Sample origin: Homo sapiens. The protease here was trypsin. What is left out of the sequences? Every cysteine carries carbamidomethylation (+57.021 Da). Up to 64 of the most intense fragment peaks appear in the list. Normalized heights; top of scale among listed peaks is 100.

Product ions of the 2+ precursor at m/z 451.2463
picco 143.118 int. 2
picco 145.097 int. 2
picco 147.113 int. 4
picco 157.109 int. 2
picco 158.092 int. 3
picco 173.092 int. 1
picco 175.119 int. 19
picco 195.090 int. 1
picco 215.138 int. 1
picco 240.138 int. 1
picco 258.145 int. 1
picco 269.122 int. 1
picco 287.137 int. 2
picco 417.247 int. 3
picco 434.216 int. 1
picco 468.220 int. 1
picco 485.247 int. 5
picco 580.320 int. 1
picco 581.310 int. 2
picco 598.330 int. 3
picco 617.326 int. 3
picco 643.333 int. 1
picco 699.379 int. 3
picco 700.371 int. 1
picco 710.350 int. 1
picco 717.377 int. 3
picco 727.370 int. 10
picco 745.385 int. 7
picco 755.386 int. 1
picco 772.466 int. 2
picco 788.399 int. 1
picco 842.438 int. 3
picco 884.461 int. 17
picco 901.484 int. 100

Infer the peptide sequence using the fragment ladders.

A precursor at m/z 451.2463 with charge 2+ means a neutral mass of 900.478 Da.

y-ion series, C-terminus onward, starting at 19.018 (water plus a proton):
y1 175.119: +156.101 = R
y3 417.247: +242.128 = possibly E + L/I, or K + N (order not shown)
y5 617.326: +200.079 = possibly A + E (order not shown)
y6 745.385: +128.059 = Q
Gap between the last y ion and the whole peptide (MH+): 156.10 = R

From a start of one proton (1.007), the b ions read from the N-terminal end:
b(n) 485.247: +484.240 = a gap of unknown composition
b(n) 598.330: +113.083 = L/I
b(n) 727.370: +129.040 = E
The whole peptide (MH+ - H2O) lies 156.10 above the last b ion, matching R

Result: RQ{200.079}LER, incomplete where a mass is shown. Leu and Ile weigh the same, so both are written L.

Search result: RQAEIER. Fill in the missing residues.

AE accounts for the 200.079 gap (calc. 200.080).
The whole peptide comes to 900.478 Da, against 900.478 measured.

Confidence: almost certain
What each peak is: 157.109 y1-H2O; 158.092 y1-NH3; 175.119 y1; 287.137 y2-NH3; 417.247 y3; 468.220 b4-NH3; 485.247 b4; 580.320 b5-H2O; 581.310 b5-NH3; 598.330 b5; 617.326 y5; 699.379 a6; 710.350 b6-NH3; 727.370 b6; 745.385 y6; 901.484 parent